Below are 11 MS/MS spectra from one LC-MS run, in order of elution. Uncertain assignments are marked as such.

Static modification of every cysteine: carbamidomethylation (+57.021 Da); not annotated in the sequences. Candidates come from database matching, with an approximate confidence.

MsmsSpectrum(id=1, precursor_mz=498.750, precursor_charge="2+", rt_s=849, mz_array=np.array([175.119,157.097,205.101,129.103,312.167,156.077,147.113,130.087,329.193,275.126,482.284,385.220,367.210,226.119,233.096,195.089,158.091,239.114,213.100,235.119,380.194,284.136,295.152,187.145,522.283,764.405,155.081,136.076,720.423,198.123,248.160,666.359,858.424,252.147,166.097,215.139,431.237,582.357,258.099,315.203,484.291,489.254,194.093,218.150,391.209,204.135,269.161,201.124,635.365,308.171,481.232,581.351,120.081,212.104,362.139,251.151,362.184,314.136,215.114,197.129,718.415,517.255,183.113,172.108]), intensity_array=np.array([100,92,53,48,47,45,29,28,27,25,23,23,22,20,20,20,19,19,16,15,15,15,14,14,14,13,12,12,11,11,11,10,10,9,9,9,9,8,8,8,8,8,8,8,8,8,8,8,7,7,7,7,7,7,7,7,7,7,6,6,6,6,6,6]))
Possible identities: {"TMEIHHTK": "99%"}
Chemical formula: C42H69N13O13S | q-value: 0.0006 | Neutral mass: 995.485 Da
Fragment assignments: 147.113 (y1), 248.160 (y2), 385.220 (y3), 522.283 (y4), 635.365 (y5), 764.405 (y6), 233.096 (b2), 362.139 (b3), 129.103 (y1-H2O), 130.087 (y1-NH3), 367.210 (y3-H2O), 205.101 (a2), 362.184 (internal EIH-H2O), 380.194 (internal EIH), 489.254 (internal IHHT), 517.255 (internal EIHH)

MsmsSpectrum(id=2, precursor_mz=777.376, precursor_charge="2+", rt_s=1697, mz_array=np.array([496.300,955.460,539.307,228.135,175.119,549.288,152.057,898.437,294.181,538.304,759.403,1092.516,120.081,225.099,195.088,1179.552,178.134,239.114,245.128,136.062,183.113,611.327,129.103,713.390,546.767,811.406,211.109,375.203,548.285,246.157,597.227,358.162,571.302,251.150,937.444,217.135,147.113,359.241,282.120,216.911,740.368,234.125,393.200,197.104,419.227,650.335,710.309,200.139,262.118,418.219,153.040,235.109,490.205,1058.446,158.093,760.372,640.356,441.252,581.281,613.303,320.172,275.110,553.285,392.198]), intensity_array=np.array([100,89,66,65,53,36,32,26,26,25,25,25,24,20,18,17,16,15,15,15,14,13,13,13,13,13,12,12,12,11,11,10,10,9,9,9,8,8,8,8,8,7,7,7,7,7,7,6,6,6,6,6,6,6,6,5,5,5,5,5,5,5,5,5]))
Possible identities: {"LNFSHGSAEDHLAR": "99%"}
Chemical formula: C66H100N22O22 | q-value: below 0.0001 | Neutral mass: 1552.737 Da
Fragment assignments: 175.119 (y1), 246.157 (y2), 359.241 (y3), 496.300 (y4), 611.327 (y5), 740.368 (y6), 811.406 (y7), 898.437 (y8), 955.460 (y9), 1092.516 (y10), 546.767 (y10²⁺), 1179.552 (y11), 228.135 (b2), 375.203 (b3), 1058.446 (b10), 158.093 (y1-NH3), 937.444 (y9-H2O), 211.109 (b2-NH3), 581.281 (b5-H2O), 200.139 (a2), 195.088 (internal HG), 197.104 (internal SH-CO), 225.099 (internal SH), 234.125 (internal NF-CO), 235.109 (internal FS), 251.150 (internal HL), 262.118 (internal NF), 282.120 (internal SHG), 120.081 (immonium F)

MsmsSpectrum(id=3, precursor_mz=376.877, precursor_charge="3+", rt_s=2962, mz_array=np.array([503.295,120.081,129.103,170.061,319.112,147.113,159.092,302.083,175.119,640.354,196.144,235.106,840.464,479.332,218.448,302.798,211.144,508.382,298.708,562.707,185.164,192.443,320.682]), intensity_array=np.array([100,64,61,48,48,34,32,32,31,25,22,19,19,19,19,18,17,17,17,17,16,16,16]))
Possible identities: {"LIDFHGGTLR": "90%"}
Chemical formula: C51H81N15O14 | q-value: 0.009 | Neutral mass: 1127.609 Da
Fragment assignments: 175.119 (y1), 503.295 (y5), 640.354 (y6), 320.682 (y6²⁺), 120.081 (immonium F)

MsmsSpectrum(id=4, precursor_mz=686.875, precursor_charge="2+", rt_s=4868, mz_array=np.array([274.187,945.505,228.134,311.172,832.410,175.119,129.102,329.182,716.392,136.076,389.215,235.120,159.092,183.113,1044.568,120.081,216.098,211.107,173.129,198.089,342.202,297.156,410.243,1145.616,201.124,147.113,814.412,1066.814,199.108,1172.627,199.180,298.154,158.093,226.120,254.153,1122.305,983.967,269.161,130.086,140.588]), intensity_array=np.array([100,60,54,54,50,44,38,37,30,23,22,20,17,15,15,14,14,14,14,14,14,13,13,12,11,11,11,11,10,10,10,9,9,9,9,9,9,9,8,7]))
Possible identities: {"LNTVISQLDDVR": "99%"}
Chemical formula: C58H101N17O21 | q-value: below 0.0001 | Neutral mass: 1371.735 Da
Fragment assignments: 175.119 (y1), 274.187 (y2), 389.215 (y3), 832.410 (y7), 945.505 (y8), 1044.568 (y9), 1145.616 (y10), 228.134 (b2), 329.182 (b3), 158.093 (y1-NH3), 814.412 (y7-H2O), 211.107 (b2-NH3), 311.172 (b3-H2O), 410.243 (b4-H2O), 173.129 (internal TV-CO), 183.113 (internal TV-H2O), 198.089 (internal NT-H2O), 201.124 (internal TV), 216.098 (internal NT)

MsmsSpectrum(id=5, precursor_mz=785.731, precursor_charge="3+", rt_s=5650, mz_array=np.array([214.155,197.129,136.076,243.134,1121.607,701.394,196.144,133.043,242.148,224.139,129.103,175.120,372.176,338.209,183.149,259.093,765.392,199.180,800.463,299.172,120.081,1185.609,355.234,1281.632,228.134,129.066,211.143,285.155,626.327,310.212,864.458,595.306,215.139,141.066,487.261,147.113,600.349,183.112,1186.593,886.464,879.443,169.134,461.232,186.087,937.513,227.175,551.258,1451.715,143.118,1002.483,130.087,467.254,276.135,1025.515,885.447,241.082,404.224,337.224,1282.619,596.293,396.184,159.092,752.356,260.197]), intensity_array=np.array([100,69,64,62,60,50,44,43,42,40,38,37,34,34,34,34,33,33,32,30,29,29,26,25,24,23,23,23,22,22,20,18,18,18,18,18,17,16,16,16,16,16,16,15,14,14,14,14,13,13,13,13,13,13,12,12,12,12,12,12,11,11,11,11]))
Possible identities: {"QLLEEVQGICPSHVTIM[Oxidation]QTR": "90%"}
Chemical formula: C99H167N29O33S2 | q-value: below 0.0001 | Neutral mass: 2354.171 Da
Fragment assignments: 175.120 (y1), 404.224 (y3), 551.258 (y4), 276.135 (y4²⁺), 765.392 (y6), 864.458 (y7), 1185.609 (y10), 242.148 (b2), 355.234 (b3), 487.261 (y4-CH4SO), 600.349 (y5-CH4SO), 701.394 (y6-CH4SO), 800.463 (y7-CH4SO), 1121.607 (y10-CH4SO), 1281.632 (y11-CH4SO), 224.139 (b2-H2O), 337.224 (b3-H2O), 338.209 (b3-NH3), 467.254 (b4-NH3), 595.306 (b5-H2O), 596.293 (b5-NH3), 879.443 (b8-H2O), 214.155 (a2), 285.155 (internal VQG), 299.172 (internal QGI), 372.176 (internal LEE), 133.043 (immonium C(cam))

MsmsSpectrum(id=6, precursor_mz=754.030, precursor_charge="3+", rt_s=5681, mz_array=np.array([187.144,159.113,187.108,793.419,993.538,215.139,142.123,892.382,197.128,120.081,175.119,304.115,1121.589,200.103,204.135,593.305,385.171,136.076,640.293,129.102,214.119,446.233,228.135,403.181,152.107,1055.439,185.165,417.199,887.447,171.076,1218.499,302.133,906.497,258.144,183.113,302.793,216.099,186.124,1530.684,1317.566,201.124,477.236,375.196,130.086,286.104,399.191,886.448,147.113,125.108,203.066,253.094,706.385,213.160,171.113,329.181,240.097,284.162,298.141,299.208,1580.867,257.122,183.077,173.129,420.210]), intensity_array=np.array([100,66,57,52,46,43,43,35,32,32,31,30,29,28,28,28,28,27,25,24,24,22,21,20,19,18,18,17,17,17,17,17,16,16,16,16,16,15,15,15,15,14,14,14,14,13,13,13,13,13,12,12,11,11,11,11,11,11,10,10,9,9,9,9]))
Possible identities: {"LTSDVTLGGVVYYHDYGSEGK": "99%"}
Chemical formula: C101H150N24O35 | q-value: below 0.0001 | Neutral mass: 2259.068 Da
Fragment assignments: 147.113 (y1), 204.135 (y2), 420.210 (y4), 477.236 (y5), 640.293 (y6), 892.382 (y8), 1055.439 (y9), 1218.499 (y10), 1317.566 (y11), 1530.684 (y14), 215.139 (b2), 417.199 (b4), 129.102 (y1-H2O), 130.086 (y1-NH3), 186.124 (y2-H2O), 187.108 (y2-NH3), 403.181 (y4-NH3), 197.128 (b2-H2O), 284.162 (b3-H2O), 399.191 (b4-H2O), 187.144 (a2), 214.119 (internal GGV), 228.135 (internal LGG), 286.104 (internal TSD-H2O), 302.133 (internal SDV), 304.115 (internal TSD), 329.181 (internal TLGG), 136.076 (immonium Y)

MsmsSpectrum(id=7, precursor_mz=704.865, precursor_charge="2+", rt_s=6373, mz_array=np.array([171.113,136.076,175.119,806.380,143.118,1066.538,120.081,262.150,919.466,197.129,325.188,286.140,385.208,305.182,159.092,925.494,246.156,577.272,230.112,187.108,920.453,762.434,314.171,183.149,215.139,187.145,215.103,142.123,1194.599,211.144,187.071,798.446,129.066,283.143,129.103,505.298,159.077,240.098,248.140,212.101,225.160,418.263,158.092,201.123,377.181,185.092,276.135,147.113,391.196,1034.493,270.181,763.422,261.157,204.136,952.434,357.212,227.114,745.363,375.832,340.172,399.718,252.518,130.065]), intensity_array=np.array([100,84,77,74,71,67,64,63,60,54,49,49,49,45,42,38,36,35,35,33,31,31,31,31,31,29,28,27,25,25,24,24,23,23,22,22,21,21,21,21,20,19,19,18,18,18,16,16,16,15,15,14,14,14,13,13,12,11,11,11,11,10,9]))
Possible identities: {"LTQFLTQWESR": "99%"}
Chemical formula: C64H97N17O19 | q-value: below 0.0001 | Neutral mass: 1407.715 Da
Fragment assignments: 175.119 (y1), 262.150 (y2), 391.196 (y3), 577.272 (y4), 806.380 (y6), 919.466 (y7), 1066.538 (y8), 1194.599 (y9), 215.139 (b2), 158.092 (y1-NH3), 197.129 (b2-H2O), 325.188 (b3-H2O), 187.145 (a2), 377.181 (internal TQF), 120.081 (immonium F), 159.092 (immonium W)
Likely interfering peptide: VAVDVYGSLSLTGK (2+, m/z 704.89): 147.113 (y1), 171.113 (b2), 204.136 (y2), 270.181 (b3), 305.182 (y3), 385.208 (b4), 505.298 (y5), 762.434 (y8), 925.494 (y9)

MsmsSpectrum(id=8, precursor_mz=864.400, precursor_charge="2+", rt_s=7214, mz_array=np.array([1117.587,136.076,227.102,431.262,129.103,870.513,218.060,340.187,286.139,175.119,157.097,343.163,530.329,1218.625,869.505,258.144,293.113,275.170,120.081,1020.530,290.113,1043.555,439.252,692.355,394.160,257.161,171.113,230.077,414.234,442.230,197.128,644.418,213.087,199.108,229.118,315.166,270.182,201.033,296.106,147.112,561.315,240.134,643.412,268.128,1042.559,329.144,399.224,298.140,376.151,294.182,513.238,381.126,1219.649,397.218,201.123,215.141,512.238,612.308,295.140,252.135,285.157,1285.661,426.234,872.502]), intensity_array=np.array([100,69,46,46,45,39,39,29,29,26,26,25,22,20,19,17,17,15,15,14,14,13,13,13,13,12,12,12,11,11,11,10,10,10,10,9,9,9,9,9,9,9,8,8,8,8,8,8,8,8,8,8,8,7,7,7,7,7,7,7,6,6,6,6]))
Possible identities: {"GCYETPGGTIMMAALR": "99%"}
Chemical formula: C72H118N20O23S3 | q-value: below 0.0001 | Neutral mass: 1726.785 Da
Fragment assignments: 175.119 (y1), 561.315 (y5), 692.355 (y6), 1020.530 (y10), 1117.587 (y11), 1218.625 (y12), 218.060 (b2), 381.126 (b3), 376.151 (internal YET-H2O), 394.160 (internal YET), 426.234 (internal PGGTI), 136.076 (immonium Y)
Likely interfering peptide: GDLGVEIGDPELVGVQK (2+, m/z 862.96): 147.112 (y1), 275.170 (y2), 286.139 (b3), 343.163 (b4), 431.262 (y4), 442.230 (b5), 530.329 (y5), 643.412 (y6), 869.505 (y8)

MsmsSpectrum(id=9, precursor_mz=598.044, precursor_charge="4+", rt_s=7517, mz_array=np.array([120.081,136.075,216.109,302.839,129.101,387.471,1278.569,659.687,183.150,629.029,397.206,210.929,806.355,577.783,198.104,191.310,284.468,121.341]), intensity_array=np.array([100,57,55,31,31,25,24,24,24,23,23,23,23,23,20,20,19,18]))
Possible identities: {"KPSDIFISHEMFVEQGFYSK": "60%"}
Neutral mass: 2388.147 Da
Fragment assignments: 397.206 (y3), 129.101 (y1-H2O), 120.081 (immonium F), 136.075 (immonium Y)

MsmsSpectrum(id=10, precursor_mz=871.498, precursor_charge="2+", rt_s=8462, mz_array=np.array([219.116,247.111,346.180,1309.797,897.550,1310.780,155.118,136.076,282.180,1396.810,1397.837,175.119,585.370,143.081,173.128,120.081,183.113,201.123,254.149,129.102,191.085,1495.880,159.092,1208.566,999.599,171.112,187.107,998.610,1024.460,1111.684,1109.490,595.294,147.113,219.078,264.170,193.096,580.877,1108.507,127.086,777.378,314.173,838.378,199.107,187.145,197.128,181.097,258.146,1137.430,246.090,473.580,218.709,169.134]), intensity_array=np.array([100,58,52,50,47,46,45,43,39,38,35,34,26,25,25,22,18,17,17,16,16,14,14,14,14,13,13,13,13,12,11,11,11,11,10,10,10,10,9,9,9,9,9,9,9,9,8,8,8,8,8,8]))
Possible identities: {"M[Oxidation]VVSPTLTPILAQSLR": "90%"}
Chemical formula: C77H136N20O23S | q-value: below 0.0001 | Neutral mass: 1740.981 Da
Fragment assignments: 175.119 (y1), 897.550 (y8), 998.610 (y9), 1111.684 (y10), 1309.797 (y12), 1396.810 (y13), 1495.880 (y14), 247.111 (b2), 346.180 (b3), 183.113 (b2-CH4SO), 282.180 (b3-CH4SO), 219.116 (a2)

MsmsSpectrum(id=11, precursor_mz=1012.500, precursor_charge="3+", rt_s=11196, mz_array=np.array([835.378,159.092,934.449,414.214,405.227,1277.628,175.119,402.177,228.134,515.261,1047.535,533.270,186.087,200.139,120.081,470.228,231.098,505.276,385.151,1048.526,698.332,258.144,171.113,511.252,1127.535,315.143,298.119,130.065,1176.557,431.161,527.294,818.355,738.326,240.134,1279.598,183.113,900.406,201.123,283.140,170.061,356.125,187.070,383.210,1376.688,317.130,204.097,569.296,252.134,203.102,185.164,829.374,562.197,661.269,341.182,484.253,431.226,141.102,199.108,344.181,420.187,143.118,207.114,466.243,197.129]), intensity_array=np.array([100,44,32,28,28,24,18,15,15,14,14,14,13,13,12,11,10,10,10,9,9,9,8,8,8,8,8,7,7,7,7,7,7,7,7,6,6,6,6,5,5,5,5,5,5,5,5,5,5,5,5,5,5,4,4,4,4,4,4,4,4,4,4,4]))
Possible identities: {"GLSFGAPTAAEVEMANLVTELVPSMDMVR": "90%"}
Chemical formula: C131H215N33O43S3 | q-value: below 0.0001 | Neutral mass: 3034.478 Da
Fragment assignments: 175.119 (y1), 405.227 (y3), 738.326 (y6), 835.378 (y7), 934.449 (y8), 1047.535 (y9), 1277.628 (y11), 1376.688 (y12), 171.113 (b2), 258.144 (b3), 533.270 (b6), 818.355 (y7-NH3), 240.134 (b3-H2O), 515.261 (b6-H2O), 143.118 (a2), 505.276 (a6), 183.113 (internal LS-H2O), 186.087 (internal AN), 197.129 (internal VP), 199.108 (internal PT), 200.139 (internal NL-CO), 201.123 (internal LS), 203.102 (internal TE-CO), 228.134 (internal NL), 231.098 (internal TE), 317.130 (internal MAN), 341.182 (internal APTA), 344.181 (internal TEL), 431.161 (internal PSMD), 562.197 (internal PSMDM), 569.296 (internal PTAAEV), 661.269 (internal PSMDMV), 120.081 (immonium F)

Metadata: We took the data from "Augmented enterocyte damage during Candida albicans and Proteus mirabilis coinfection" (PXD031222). Organisms in this study: Candida albicans and Proteus mirabilis HI4320. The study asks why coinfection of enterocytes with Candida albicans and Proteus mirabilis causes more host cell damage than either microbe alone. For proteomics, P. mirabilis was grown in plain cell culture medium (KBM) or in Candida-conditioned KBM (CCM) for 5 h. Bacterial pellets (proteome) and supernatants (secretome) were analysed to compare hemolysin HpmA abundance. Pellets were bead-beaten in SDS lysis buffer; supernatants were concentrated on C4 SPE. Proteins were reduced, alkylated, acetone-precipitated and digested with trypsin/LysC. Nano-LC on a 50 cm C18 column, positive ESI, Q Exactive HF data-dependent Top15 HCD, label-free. Digested with trypsin. The experiment used Q Exactive HF as its mass spectrometer.